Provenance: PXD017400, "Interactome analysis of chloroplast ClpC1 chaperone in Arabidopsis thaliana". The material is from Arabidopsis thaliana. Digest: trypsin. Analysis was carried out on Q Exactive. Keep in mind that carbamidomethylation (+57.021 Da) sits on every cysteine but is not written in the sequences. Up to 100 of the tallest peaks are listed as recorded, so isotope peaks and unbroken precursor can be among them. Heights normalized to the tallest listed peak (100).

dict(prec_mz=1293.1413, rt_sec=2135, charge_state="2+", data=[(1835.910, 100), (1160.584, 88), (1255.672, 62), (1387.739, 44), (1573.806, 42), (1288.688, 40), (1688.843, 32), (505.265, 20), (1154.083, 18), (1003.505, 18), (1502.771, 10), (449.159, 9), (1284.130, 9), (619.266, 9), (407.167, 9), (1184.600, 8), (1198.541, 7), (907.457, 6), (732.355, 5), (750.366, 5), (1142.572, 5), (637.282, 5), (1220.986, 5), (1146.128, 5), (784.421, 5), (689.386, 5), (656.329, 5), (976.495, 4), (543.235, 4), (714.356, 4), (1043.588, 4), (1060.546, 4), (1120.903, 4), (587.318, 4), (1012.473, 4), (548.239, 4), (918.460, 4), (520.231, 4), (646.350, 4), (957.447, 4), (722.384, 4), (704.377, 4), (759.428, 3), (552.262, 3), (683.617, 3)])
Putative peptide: YDSTLGIFDADVKPSGETAISVDGK
ID confidence: 99%
Modifications: none
Calculated mass: 2584.2544 Da
Error: +5.3 ppm
Matched intensity: 75%
Backbone bonds with an ion: 13 of 24
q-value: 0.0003
Neutral mass: 2584.268 Da
Residues whose order the peaks leave open: Y1-D2, S3-L5, P14-S15, G16-T18, A19-I20, S21-K25
Identified fragments: b4-H2O = 449.16, y5 = 505.27, b6-H2O = 619.27, b6 = 637.28, y7 = 689.39, b7-H2O = 732.36, b7 = 750.37, y18++ = 918.46, y10 = 976.50, y20++ = 1003.51, b9 = 1012.47, y12-H2O = 1142.57, y23++ = 1154.08, y12 = 1160.58, b11 = 1198.54, precursor-H2O++ = 1284.13, y13 = 1288.69, y14 = 1387.74, y15 = 1502.77, y16 = 1573.81, y17 = 1688.84, y18 = 1835.91